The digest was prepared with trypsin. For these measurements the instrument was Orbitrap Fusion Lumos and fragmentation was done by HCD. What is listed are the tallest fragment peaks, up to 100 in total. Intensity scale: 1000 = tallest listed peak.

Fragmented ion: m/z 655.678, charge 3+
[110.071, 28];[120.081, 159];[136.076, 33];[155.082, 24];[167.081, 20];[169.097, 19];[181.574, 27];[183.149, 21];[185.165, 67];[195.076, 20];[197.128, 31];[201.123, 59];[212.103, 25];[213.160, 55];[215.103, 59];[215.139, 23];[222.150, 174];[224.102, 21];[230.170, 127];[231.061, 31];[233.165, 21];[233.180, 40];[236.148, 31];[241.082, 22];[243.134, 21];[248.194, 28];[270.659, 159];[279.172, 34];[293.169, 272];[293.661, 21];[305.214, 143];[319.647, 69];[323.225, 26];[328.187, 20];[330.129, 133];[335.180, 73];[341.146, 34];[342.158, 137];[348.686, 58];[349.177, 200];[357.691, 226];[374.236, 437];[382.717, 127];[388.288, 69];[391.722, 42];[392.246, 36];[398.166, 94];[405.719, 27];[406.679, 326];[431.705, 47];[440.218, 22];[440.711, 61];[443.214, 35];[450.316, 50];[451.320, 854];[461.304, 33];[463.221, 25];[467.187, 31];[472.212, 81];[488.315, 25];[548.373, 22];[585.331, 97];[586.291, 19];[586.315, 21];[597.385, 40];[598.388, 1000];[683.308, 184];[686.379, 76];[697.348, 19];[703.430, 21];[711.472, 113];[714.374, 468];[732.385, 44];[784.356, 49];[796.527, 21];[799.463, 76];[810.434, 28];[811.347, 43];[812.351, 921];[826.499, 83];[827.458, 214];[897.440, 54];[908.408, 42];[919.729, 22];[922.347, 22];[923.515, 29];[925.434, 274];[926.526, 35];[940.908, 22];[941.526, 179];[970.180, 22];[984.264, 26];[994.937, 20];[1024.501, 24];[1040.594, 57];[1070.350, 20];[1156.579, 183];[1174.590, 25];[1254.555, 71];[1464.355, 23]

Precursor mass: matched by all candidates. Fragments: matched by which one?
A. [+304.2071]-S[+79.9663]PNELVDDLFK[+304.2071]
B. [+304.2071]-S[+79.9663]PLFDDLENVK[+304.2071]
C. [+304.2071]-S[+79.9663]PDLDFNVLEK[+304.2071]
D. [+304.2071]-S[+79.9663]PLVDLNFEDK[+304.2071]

It's A: [+304.2071]-S[+79.9663]PNELVDDLFK[+304.2071].

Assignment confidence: confident
Assignments: 120.081 imm F, 185.165 int(LV-CO), 212.103 int(PN), 213.160 int(LV), 215.103 int(VD), 215.139 int(EL-CO), 231.061 int(DD), 243.134 int(EL), 305.214 cleaved tag, 328.187 int(LVD), 330.129 int(VDD), 341.146 int(PNE), 443.214 int(LVDD), 451.320 y1, 472.212 b1, 585.331 b3-H3PO4, 598.388 y2, 683.308 b3, 711.472 y3, 714.374 b4-H3PO4, 784.356 a4, 812.351 b4, 826.499 y4, 827.458 b5-H3PO4, 897.440 a5, 908.408 b5-NH3, 923.515 y5-H2O, 925.434 b5, 926.526 b6-H3PO4, 941.526 y5, 1024.501 b6, 1040.594 y6, 1156.579 b8-H3PO4, 1254.555 b8